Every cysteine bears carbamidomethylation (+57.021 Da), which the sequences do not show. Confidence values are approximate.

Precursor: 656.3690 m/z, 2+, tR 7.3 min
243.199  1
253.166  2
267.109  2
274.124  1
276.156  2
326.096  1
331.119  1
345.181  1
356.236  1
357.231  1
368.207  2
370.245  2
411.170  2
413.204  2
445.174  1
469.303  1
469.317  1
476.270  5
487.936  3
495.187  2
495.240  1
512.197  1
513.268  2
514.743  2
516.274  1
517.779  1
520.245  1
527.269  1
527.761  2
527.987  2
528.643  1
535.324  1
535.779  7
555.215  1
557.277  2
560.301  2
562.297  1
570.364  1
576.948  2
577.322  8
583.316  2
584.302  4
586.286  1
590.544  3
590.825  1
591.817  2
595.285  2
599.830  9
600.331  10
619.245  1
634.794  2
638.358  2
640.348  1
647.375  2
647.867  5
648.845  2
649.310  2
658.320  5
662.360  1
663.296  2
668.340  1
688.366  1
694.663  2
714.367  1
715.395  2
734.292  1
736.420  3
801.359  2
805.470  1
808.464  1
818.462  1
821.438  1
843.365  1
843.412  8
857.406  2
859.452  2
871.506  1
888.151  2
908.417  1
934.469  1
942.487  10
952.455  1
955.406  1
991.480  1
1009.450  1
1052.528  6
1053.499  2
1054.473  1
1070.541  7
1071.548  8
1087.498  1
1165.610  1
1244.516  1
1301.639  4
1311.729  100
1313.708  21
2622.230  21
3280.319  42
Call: LKQVEHTLSEK
How sure: 0.99
Other candidates: n/a
Modifications: none | Formula: C57H98N16O19 | Precursor mass error: +3.1 ppm | Share of listed intensity explained: 49%
Annotation: y2 = 276.156 | y3-H2O = 345.181 | b6²⁺ = 368.207 | b3 = 370.245 | y7-H2O²⁺ = 413.204 | b4 = 469.317 | y4 = 476.270 | y9-NH3²⁺ = 527.269 | y9²⁺ = 535.779 | y5-NH3 = 560.301 | y5 = 577.322 | b10²⁺ = 583.316 | y10-H2O²⁺ = 590.825 | y10²⁺ = 599.830 | y10²⁺ M+1 = 600.331 | y6 = 714.367 | b7-H2O = 818.462 | y7 = 843.412 | y8 = 942.487 | y9-H2O = 1052.528 | y9 = 1070.541 | y9 M+1 = 1071.548 | b10 = 1165.610 | prec = 1311.729

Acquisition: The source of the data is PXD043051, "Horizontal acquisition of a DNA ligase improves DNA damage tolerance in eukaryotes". Sampled organism(s): Adineta vaga. Recorded for this sample: material: whole animal soluble protein extract. Peptides were produced with trypsin as the protease. Acquisition instrument: timsTOF Pro.